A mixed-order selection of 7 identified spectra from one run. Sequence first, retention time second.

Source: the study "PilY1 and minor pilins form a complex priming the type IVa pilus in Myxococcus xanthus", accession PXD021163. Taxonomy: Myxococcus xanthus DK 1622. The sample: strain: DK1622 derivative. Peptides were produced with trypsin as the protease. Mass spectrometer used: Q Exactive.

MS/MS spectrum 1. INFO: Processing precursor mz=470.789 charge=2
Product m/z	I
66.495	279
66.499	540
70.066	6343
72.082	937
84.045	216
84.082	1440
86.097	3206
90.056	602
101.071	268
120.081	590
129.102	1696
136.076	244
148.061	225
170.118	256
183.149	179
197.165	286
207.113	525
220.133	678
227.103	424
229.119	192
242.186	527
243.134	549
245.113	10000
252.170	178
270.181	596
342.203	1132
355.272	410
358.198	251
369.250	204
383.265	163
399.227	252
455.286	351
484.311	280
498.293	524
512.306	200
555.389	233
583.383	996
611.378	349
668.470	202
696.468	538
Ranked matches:
1) IKLEVLPE, secure
Assignments:
* 70.066 = imm(P)
* 72.082 = imm(V)
* 84.045 = imm(E-H2O)
* 84.082 = imm(K-NH3)
* 86.097 = imm(L/I)
* 148.061 = y1+
* 227.103 = y2-H2O+
* 229.119 = int EV
* 242.186 = b2+
* 243.134 = int LE
* 245.113 = y2+
* 342.203 = int LEV
* 355.272 = b3+
* 358.198 = y3+
* 455.286 = int LEVL
* 484.311 = b4+
* 555.389 = a5+
* 583.383 = b5+
* 668.470 = a6+
* 696.468 = b6+
RT (min): 41.7

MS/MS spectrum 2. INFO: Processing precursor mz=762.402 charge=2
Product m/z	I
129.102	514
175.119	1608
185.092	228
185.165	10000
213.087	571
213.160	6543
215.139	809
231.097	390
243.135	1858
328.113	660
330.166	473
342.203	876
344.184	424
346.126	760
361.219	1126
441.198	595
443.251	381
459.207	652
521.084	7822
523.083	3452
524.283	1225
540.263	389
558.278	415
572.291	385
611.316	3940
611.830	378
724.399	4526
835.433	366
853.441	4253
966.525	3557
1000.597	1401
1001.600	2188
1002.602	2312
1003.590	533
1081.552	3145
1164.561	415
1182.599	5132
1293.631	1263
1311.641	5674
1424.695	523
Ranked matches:
1) VLETDLELSYSVR, secure
Assignments:
* 175.119 = y1+
* 185.165 = a2+
* 213.087 = int ET-H2O
* 213.160 = b2+
* 215.139 = int LE-CO
* 231.097 = int ET
* 243.135 = int LE
* 328.113 = int ETD-H2O
* 330.166 = int TDL
* 342.203 = b3+
* 344.184 = int LET
* 346.126 = int ETD
* 361.219 = y3+
* 443.251 = b4+
* 459.207 = int LETD
* 524.283 = y4+
* 540.263 = b5-H2O+
* 558.278 = b5+
* 611.316 = y5+
* 724.399 = y6+
* 835.433 = y7-H2O+
* 853.441 = y7+
* 966.525 = y8+
* 1081.552 = y9+
* 1182.599 = y10+
* 1293.631 = y11-H2O+
* 1311.641 = y11+
RT (min): 43.7

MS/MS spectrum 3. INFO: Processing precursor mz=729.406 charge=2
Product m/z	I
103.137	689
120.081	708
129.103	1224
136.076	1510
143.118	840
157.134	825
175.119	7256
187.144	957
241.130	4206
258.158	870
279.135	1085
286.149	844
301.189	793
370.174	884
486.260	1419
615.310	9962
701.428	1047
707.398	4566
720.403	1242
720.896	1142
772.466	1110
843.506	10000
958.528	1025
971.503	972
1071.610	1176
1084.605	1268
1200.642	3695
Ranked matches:
1) TRELDAALTLAQR, secure
Assignments:
* 175.119 = y1+
* 241.130 = b2-NH3+
* 258.158 = b2+
* 286.149 = y2-NH3+
* 370.174 = b3-NH3+
* 486.260 = b9++
* 615.310 = b5+
* 701.428 = y6+
* 720.403 = precursor-H2O++
* 720.896 = precursor-NH3++
* 772.466 = y7+
* 843.506 = y8+
* 958.528 = y9+
* 971.503 = b9+
* 1071.610 = y10+
* 1084.605 = b10+
* 1200.642 = y11+
RT (min): 32.8

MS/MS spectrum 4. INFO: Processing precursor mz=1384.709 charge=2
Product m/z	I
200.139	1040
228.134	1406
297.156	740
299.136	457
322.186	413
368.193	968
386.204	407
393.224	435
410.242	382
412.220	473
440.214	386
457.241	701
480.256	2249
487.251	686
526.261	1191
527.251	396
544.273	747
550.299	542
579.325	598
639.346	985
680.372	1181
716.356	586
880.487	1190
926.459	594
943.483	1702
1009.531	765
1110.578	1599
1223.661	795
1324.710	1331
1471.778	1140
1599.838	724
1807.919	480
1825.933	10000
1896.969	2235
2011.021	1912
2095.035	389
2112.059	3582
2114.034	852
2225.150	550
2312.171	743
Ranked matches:
1) NISAASITNAPEQFTLTESLTVSAFR, secure
Assignments:
* 200.139 = a2+
* 228.134 = b2+
* 297.156 = b3-H2O+
* 322.186 = y2+
* 368.193 = b4-H2O+
* 386.204 = b4+
* 393.224 = y3+
* 440.214 = b5-NH3+
* 457.241 = b5+
* 480.256 = y4+
* 526.261 = b6-H2O+
* 527.251 = b6-NH3+
* 544.273 = b6+
* 579.325 = y5+
* 639.346 = b7-H2O+
* 680.372 = y6+
* 716.356 = int PEQFTL
* 880.487 = y8+
* 926.459 = b10-NH3+
* 943.483 = b10+
* 1009.531 = y9+
* 1110.578 = y10+
* 1223.661 = y11+
* 1324.710 = y12+
* 1471.778 = y13+
* 1599.838 = y14+
* 1807.919 = y16-H2O+
* 1825.933 = y16+
* 1896.969 = y17+
* 2011.021 = y18+
* 2095.035 = y19-NH3+
* 2112.059 = y19+
* 2225.150 = y20+
* 2312.171 = y21+
RT (min): 66.5

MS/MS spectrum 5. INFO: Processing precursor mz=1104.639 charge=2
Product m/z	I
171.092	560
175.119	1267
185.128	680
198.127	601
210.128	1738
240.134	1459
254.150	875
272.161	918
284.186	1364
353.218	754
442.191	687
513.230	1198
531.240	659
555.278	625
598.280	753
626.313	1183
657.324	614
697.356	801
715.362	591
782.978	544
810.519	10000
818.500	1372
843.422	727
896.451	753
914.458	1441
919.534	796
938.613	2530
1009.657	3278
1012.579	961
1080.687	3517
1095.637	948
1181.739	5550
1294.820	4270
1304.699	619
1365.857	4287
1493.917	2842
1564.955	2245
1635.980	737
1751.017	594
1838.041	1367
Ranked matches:
1) IASVSDAAQALTAAKPGAALLLR, secure
Assignments:
* 175.119 = y1+
* 185.128 = b2+
* 254.150 = b3-H2O+
* 272.161 = b3+
* 353.218 = b4-H2O+
* 555.278 = b6-H2O+
* 626.313 = b7-H2O+
* 697.356 = b8-H2O+
* 715.362 = b8+
* 782.978 = y16++
* 810.519 = y8+
* 818.500 = y17++
* 843.422 = b9+
* 896.451 = b10-H2O+
* 914.458 = b10+
* 919.534 = y19++
* 938.613 = y9+
* 1009.657 = y10+
* 1012.579 = y21++
* 1080.687 = y11+
* 1095.637 = precursor-H2O++
* 1181.739 = y12+
* 1294.820 = y13+
* 1365.857 = y14+
* 1493.917 = y15+
* 1564.955 = y16+
* 1635.980 = y17+
* 1751.017 = y18+
* 1838.041 = y19+
RT (min): 54.7

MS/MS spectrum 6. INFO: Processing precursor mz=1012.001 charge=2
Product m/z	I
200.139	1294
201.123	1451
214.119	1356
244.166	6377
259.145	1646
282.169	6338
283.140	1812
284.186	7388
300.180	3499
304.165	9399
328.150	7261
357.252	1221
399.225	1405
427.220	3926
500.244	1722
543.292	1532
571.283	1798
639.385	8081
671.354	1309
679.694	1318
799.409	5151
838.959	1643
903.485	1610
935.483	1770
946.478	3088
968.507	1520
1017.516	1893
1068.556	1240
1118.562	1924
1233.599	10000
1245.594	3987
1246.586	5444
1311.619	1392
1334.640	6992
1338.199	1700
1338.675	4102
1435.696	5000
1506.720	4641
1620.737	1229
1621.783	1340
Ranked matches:
1) VGFVNATTDTAFC[+57.0215]PANLPK, secure
Assignments:
* 214.119 = int VN
* 244.166 = y2+
* 283.140 = int PAN
* 304.165 = b3+
* 357.252 = y3+
* 500.244 = b5-NH3+
* 571.283 = b6-NH3+
* 639.385 = y6+
* 671.354 = b7-H2O+
* 799.409 = y7+
* 946.478 = y8+
* 1017.516 = y9+
* 1118.562 = y10+
* 1233.599 = y11+
* 1334.640 = y12+
* 1435.696 = y13+
* 1506.720 = y14+
* 1620.737 = y15+
RT (min): 47.7

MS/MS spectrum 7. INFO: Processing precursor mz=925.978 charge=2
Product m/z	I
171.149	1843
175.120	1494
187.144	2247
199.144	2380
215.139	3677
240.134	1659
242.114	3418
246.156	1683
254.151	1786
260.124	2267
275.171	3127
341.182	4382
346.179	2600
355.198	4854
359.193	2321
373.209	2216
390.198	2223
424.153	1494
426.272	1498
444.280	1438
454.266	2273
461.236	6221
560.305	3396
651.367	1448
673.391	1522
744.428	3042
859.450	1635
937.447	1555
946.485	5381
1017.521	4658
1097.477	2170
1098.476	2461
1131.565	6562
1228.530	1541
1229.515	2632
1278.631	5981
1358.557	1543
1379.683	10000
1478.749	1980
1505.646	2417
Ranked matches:
1) LTGTVTFNASDALVADGAK, secure
Assignments:
* 187.144 = a2+
* 215.139 = b2+
* 242.114 = int TGT-H2O
* 254.151 = b3-H2O+
* 260.124 = int TGT
* 275.171 = y3+
* 355.198 = b4-H2O+
* 359.193 = int TGTV
* 373.209 = b4+
* 390.198 = y4+
* 454.266 = b5-H2O+
* 461.236 = y5+
* 560.305 = y6+
* 673.391 = y7+
* 744.428 = y8+
* 859.450 = y9+
* 946.485 = y10+
* 1017.521 = y11+
* 1131.565 = y12+
* 1278.631 = y13+
* 1379.683 = y14+
* 1478.749 = y15+
RT (min): 43.0